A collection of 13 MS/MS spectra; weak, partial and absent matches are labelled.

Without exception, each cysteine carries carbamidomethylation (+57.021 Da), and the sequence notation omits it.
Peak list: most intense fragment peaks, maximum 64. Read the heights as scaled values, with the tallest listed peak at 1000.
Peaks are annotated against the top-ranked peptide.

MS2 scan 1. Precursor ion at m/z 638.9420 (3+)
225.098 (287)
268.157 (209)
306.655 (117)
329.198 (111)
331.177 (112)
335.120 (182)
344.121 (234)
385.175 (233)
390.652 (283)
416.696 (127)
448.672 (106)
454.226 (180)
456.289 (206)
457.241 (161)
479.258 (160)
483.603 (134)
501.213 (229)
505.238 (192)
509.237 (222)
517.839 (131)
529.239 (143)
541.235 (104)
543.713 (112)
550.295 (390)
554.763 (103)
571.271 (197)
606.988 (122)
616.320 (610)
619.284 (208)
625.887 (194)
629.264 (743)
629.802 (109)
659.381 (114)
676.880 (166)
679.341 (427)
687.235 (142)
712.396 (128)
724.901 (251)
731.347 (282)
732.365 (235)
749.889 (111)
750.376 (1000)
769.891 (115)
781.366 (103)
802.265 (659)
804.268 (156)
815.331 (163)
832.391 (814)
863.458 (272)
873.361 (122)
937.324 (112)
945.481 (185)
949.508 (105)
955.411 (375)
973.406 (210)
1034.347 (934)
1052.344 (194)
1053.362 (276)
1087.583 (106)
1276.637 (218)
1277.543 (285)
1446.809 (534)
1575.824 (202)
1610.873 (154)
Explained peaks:
mz,ion
479.258,y4
550.295,y5
679.341,y6
750.376,y7
863.458,y8
687.235,b6
344.121,b6^2
802.265,b7
1052.344,b9
732.365,y7-H2O
335.120,b6-H2O^2
1034.347,b9-H2O
Leading candidate: HM(ox)N(deam)ADTDYSIAEAAFNK (0.80)
Precursor neutral mass: 1913.804 Da

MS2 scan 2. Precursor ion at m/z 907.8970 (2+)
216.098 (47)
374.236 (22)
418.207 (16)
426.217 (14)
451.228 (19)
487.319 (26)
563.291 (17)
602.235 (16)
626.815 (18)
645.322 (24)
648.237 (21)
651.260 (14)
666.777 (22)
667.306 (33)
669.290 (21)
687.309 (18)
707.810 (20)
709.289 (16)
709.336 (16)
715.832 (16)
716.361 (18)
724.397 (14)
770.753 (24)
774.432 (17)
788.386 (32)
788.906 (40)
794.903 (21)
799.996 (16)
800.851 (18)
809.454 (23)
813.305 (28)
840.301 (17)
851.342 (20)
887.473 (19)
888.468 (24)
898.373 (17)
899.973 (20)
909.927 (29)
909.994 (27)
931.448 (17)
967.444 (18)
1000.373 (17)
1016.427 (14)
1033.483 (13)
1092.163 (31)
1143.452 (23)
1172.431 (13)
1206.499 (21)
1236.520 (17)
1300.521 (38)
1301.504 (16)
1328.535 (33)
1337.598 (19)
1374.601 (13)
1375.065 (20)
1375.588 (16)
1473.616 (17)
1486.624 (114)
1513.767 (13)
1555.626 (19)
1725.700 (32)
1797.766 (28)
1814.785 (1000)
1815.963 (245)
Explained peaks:
mz,ion
645.322,y7
716.361,y8
1300.521,y13
1486.624,y14
216.098,b2
709.289,b6
1328.535,b12
1814.785,precursor
Leading candidate: TNIWGDMVCAGTPEGGK, carrying a sodium ion in place of a proton (+21.982 Da) at an undetermined site (0.40)
Precursor neutral mass: 1813.779 Da

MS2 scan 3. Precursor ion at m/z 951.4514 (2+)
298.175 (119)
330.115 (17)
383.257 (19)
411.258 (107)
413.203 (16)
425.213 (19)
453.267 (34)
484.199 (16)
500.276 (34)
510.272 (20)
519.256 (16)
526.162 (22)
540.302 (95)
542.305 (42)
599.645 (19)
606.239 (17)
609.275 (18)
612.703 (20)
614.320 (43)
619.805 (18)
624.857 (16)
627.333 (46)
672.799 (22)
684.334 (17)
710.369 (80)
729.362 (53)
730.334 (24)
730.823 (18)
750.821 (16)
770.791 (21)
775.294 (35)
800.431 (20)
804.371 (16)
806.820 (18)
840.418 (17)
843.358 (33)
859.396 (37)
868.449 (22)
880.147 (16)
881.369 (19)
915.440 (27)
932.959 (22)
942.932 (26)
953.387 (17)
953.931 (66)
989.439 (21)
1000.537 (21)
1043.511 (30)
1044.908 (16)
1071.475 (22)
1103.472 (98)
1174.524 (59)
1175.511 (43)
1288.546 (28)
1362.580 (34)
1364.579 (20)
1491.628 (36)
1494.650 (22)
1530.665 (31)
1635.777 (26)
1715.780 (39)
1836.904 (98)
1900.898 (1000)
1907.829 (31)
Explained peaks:
mz,ion
500.276,y4
614.320,y5
729.362,y6
989.439,y8
1103.472,y9
1174.524,y10
1362.580,y12
1491.628,y13
859.396,y15^2
298.175,b3
411.258,b4
540.302,b5
627.333,b6
1288.546,b12
1530.665,b14
672.799,y12-H2O^2
710.369,b7-H2O
942.932,precursor-NH3^2
453.267,internal-PLIE
Leading candidate: SPLIESTANMEN(deam)NQPQK (0.90)
Chemical formula: C78H128N22O31S; Protein's organism: Mus musculus; Precursor neutral mass: 1900.888 Da; Order taken from the database: S1-P2, M10-E11, P15-K17

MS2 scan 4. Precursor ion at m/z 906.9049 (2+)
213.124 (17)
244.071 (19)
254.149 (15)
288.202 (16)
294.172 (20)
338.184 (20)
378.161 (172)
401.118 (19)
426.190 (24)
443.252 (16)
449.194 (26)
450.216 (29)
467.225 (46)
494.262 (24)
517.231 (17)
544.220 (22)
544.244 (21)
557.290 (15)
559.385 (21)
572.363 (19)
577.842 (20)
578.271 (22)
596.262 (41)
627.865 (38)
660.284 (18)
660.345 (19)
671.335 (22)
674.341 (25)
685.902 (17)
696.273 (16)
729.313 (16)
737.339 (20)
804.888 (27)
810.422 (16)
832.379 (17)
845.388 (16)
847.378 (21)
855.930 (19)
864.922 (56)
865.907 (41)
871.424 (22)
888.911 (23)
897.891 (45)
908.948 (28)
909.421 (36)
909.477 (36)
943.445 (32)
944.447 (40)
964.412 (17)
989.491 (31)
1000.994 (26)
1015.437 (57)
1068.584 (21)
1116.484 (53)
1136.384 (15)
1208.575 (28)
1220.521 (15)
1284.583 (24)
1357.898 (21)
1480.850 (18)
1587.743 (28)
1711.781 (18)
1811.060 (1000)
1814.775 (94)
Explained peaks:
mz,ion
494.262,y4
737.339,y6
1015.437,y8
1116.484,y9
1711.781,y14
378.161,b3
596.262,b5
847.378,y14-H2O^2
578.271,b5-H2O
897.891,precursor-H2O^2
Leading candidate: TEFAFTTYDN(deam)QSIM(ox)K (0.60) / TEFAFTTYDNQ(deam)SIM(ox)K (0.20)
The fragments leave the site open.
Precursor neutral mass: 1811.795 Da

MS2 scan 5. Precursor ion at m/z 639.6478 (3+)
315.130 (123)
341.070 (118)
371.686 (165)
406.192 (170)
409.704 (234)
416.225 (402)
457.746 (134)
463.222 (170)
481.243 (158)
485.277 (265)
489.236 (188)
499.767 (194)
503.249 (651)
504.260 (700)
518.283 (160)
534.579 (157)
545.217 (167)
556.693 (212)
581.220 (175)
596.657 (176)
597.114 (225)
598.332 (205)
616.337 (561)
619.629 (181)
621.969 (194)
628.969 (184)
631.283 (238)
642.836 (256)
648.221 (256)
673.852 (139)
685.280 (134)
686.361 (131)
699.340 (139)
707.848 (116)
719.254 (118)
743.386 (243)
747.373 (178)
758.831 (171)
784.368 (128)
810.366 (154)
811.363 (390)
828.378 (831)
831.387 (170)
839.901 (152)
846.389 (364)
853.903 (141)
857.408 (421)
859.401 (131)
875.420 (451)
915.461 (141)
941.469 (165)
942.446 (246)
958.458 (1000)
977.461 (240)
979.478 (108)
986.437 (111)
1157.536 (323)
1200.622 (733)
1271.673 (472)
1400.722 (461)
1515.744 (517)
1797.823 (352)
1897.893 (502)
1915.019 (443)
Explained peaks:
mz,ion
416.225,y4
503.249,y5
616.337,y6
875.420,y9
958.458,y10
846.389,b7
1157.536,b10
707.848,b13^2
598.332,y6-H2O
857.408,y9-H2O
631.283,b5-NH3
828.378,b7-H2O
941.469,b8-H2O
942.446,b8-NH3
699.340,b13-NH3^2
Leading candidate: QKEFDPTIT(-h2o)DGSLSGPSR (0.25) / QKEFDPTITD(-h2o)GSLSGPSR (0.05) / QKEFDPTITDGS(-h2o)LSGPSR (0.05)
The fragments leave the site open.
Precursor neutral mass: 1915.922 Da

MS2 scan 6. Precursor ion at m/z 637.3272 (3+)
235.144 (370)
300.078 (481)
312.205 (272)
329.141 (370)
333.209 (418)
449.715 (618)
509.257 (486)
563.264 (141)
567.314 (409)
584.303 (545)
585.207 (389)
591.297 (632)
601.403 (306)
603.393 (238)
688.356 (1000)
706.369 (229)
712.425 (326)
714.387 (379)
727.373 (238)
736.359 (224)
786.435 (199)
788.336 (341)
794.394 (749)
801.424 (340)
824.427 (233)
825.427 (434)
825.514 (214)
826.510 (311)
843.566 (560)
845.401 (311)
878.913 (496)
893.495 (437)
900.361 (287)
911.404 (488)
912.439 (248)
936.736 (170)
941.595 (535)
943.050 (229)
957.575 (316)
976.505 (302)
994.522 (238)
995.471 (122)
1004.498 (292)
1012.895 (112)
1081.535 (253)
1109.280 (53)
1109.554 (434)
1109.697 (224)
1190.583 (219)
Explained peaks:
mz,ion
333.209,y3
591.297,y5
688.356,y6
801.424,y7
825.427,y15^2
911.404,b8
1109.554,b10
Leading candidate: LFDSDPITVVLPEEVSK and a sodium ion in place of a proton (+21.982 Da), position not fixed by the fragments (0.40)
Precursor neutral mass: 1908.960 Da

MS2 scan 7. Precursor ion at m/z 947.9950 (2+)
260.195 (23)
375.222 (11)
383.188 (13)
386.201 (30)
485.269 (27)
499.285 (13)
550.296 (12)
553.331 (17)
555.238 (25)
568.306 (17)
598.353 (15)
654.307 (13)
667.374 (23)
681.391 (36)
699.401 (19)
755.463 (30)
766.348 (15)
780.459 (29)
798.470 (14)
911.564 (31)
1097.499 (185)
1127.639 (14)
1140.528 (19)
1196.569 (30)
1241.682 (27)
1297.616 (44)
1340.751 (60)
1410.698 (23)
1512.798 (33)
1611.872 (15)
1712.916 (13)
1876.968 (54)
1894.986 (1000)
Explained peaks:
mz,ion
766.348,y6
1097.499,y9
1196.569,y10
1297.616,y11
1410.698,y12
386.201,b4
485.269,b5
598.353,b6
699.401,b7
798.470,b8
681.391,b7-H2O
780.459,b8-H2O
Leading candidate: VQSAVITVPAYFNDSQR (0.85)
Chemical formula: C84H131N23O27; Precursor neutral mass: 1893.975 Da; Order taken from the database: V1-A4, P9-Y11, F12-R17

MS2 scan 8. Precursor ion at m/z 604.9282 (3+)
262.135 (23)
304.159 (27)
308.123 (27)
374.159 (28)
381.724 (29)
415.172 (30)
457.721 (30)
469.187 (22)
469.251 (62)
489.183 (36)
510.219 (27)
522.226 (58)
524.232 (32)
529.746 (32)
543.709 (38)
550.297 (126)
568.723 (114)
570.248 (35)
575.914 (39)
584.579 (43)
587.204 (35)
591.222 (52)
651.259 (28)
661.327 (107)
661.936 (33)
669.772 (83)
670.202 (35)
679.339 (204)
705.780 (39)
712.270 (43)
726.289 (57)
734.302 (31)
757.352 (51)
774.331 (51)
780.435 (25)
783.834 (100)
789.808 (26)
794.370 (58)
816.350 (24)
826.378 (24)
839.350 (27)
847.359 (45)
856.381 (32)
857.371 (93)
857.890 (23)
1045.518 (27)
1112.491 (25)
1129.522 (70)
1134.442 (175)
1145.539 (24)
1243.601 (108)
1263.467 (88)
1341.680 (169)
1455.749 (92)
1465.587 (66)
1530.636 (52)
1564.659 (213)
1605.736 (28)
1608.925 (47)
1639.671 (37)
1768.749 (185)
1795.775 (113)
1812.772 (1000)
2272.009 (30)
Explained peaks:
mz,ion
304.159,y2
550.297,y4
679.339,y5
794.370,y6
1465.587,y11
1564.659,y12
522.226,y12^3
856.381,y13^2
1134.442,b9
1263.467,b10
661.327,y5-H2O
774.331,y12-NH3^2
847.359,y13-H2O^2
1812.772,precursor
Leading candidate: TFVQENVYDEFVER + a calcium ion in place of two protons (+37.947 Da) (site open) (0.90)
Protein's organism: Mus musculus; Precursor neutral mass: 1811.763 Da

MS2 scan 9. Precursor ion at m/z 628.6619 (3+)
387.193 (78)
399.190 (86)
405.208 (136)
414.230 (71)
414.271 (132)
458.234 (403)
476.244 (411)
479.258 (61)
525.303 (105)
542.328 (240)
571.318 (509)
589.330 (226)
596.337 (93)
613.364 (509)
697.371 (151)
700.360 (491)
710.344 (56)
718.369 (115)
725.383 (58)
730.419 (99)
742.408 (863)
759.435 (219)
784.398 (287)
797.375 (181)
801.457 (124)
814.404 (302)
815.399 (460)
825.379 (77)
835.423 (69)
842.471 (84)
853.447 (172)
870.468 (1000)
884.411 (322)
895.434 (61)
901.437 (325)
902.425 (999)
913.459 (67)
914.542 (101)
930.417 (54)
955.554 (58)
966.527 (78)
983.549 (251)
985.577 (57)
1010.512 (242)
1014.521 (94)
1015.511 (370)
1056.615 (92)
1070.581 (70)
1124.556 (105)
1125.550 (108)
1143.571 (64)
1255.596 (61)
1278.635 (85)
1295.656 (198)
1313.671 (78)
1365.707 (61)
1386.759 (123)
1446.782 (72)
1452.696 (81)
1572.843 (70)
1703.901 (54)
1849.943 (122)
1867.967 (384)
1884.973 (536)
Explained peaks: none
Leading candidate: not identified
Precursor neutral mass: 1882.964 Da

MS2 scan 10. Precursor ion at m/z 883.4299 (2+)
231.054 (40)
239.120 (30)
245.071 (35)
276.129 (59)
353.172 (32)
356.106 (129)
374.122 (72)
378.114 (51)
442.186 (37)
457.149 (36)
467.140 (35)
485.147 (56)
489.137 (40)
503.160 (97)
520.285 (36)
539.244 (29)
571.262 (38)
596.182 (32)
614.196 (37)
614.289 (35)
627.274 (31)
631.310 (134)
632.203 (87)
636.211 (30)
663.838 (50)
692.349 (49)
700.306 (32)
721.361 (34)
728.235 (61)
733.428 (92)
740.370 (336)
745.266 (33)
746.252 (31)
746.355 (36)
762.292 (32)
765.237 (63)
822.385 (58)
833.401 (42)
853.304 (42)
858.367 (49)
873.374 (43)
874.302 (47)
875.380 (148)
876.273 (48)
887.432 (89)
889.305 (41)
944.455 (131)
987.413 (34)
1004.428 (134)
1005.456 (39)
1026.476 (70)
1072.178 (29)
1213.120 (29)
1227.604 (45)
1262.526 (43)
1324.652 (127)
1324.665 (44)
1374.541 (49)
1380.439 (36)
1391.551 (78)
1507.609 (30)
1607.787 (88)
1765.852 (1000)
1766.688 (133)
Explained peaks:
mz,ion
740.370,y7
887.432,y8
944.455,y9
1227.604,y12
1324.665,y13
1607.787,y16
442.186,b5
539.244,b6
822.385,b9
1026.476,b11
1765.852,precursor
Leading candidate: TGPEGPP(ox)GLGFP(ox)GPP(ox)GQR (0.35)
Precursor neutral mass: 1764.845 Da

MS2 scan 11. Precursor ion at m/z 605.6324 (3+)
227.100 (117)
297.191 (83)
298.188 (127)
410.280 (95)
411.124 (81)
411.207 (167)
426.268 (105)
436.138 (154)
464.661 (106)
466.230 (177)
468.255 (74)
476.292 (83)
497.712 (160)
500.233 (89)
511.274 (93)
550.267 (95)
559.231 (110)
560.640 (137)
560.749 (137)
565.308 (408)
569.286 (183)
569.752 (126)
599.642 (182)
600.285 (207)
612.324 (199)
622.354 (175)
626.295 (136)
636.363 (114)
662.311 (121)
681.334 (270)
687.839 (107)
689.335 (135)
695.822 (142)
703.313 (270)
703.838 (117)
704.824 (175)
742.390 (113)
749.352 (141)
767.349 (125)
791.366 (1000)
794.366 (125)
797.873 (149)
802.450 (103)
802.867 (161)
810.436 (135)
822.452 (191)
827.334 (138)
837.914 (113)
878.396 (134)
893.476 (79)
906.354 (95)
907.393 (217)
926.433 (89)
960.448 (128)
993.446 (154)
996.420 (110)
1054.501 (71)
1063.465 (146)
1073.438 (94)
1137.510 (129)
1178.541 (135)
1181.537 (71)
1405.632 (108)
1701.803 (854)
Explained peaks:
mz,ion
565.308,y4
791.366,y6
993.446,y8
1405.632,y12
703.313,y12^2
767.349,y13^2
802.867,y14^2
1701.803,y15
410.280,b4
636.363,b6
794.366,y14-NH3^2
599.642,precursor-H2O^3
297.191,internal-PAK
500.233,internal-PEVSS
622.354,internal-PAKPEV
Leading candidate: LPAKPEVSSDED(-h2o)VQYR (0.50) / LPAKPEVSSDE(-h2o)DVQYR (0.25)
The fragments leave the site open.
Precursor neutral mass: 1813.875 Da

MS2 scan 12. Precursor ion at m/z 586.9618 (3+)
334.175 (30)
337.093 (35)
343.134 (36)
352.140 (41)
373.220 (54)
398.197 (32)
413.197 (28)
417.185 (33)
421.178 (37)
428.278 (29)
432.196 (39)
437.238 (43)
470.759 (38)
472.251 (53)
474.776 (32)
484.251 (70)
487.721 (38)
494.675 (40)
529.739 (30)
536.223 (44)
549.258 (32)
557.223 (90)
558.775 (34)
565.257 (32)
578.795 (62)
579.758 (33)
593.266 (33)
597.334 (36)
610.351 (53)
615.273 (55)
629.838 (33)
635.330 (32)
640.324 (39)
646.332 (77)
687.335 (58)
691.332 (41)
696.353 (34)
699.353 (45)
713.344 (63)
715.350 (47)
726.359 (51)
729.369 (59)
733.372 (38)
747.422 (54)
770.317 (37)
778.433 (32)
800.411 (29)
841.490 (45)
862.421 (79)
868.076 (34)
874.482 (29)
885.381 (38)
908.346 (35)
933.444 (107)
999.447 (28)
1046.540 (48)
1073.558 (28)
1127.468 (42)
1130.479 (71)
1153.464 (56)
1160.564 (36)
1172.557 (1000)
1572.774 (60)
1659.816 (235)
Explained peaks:
mz,ion
733.372,y6
862.421,y7
933.444,y8
1046.540,y9
1160.564,y10
729.369,y13^2
1572.774,y14
1659.816,y15
713.344,b7
715.350,y6-H2O
Leading candidate: VSDLT(-h2o)TNLAEEEEKAK (0.40) / VSDLTT(-h2o)NLAEEEEKAK (0.40) / VSD(-h2o)LTTNLAEEEEKAK (0.05)
The fragments leave the site open.
Protein's organism: Mus musculus; Precursor neutral mass: 1757.864 Da

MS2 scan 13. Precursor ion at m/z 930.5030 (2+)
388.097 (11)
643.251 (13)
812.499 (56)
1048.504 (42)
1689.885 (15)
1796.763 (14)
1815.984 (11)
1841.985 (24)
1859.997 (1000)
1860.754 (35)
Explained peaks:
mz,ion
812.499,y7
1689.885,y16
1048.504,b11
1859.997,precursor
Leading candidate: VAPAPAGVFTDIPISNIR plus a sodium ion in place of a proton (+21.982 Da), site not determined (0.40)
Precursor neutral mass: 1858.991 Da

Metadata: Source organism: Mus musculus. Proteins were subjected to digestion with trypsin. The instrument was timsTOF Pro. Multiply charged fragments may be listed at their singly charged m/z, since the data were charge-deconvoluted.